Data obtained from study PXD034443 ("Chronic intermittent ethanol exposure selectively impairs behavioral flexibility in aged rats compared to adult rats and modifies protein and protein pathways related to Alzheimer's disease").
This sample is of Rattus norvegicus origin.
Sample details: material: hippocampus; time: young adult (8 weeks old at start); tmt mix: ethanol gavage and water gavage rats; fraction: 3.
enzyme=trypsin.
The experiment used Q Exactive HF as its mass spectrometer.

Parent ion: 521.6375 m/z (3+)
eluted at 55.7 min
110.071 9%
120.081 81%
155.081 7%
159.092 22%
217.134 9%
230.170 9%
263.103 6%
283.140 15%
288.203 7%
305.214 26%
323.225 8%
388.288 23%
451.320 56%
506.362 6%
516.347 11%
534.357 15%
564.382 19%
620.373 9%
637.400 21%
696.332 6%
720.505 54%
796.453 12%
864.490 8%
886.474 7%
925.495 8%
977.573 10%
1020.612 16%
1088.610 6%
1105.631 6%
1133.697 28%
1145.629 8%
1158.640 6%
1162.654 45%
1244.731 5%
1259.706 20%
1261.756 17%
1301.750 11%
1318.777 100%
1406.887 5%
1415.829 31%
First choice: FPGQLNADLRK[+304.2071] - confident
Chemical formula: C64[13C]7H116N18[15N]2O19
Monoisotopic mass: 1561.8901 Da
Error: +0.4 ppm
Intensity explained: 59%
Measured neutral mass: 1561.891 Da
Order not shown by the fragments: N6-D8, L9-R10
Fragment ions:
120.081 → imm F
155.081 → int(PG)
217.134 → a2
283.140 → int(PGQ)
305.214 → whole tag
451.320 → y1
720.505 → y3
1020.612 → y6
1133.697 → y7
1244.731 → y8-NH3
1261.756 → y8
1301.750 → y9-NH3
1318.777 → y9
1415.829 → y10